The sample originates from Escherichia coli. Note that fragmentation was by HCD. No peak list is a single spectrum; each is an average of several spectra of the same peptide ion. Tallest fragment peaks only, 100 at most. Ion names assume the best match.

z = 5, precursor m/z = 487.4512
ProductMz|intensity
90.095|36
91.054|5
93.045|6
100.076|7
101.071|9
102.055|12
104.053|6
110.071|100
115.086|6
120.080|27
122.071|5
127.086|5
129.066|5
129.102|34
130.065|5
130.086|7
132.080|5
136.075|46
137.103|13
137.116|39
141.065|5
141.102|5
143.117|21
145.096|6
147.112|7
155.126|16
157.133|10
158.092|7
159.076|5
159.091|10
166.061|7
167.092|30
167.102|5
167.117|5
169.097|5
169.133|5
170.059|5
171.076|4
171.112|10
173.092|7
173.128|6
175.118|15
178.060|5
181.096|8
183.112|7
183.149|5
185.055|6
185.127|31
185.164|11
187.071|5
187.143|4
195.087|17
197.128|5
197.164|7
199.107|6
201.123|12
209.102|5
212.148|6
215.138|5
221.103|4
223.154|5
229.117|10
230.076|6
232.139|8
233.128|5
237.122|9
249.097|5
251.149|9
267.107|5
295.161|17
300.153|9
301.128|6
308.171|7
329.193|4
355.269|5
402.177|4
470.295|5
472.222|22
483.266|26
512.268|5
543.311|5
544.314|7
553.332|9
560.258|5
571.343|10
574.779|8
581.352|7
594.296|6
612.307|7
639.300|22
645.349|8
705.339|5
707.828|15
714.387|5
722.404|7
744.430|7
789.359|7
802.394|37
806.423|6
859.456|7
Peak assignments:
101.071,imm(Q)
102.055,imm(E)
110.071,imm(H)
136.075,imm(Y)
158.092,y1-NH3
169.133,b3-H2O++
175.118,y1
232.139,y2
329.193,y3
355.269,b3
402.177,int(TYH)
470.295,b4
472.222,y12+++
483.266,y5
553.332,b5-H2O
560.258,y14+++
571.343,b5
574.779,y10++
594.296,y6-H2O
612.307,y6
639.300,y11++
707.828,y12++
789.359,y13++
Peptide call: KILDTLATYHEQHRDEPGPGR, 99%
PTMs: none
Elemental formula: C105H165N33O34
Matched intensity: 33%
Source protein: Selenocysteine-specific elongation factor (selB, P14081)
Protein's organism: Escherichia coli
Residues whose order the peaks leave open: K1-L3, L6-A7, Q12-D15, P17-G18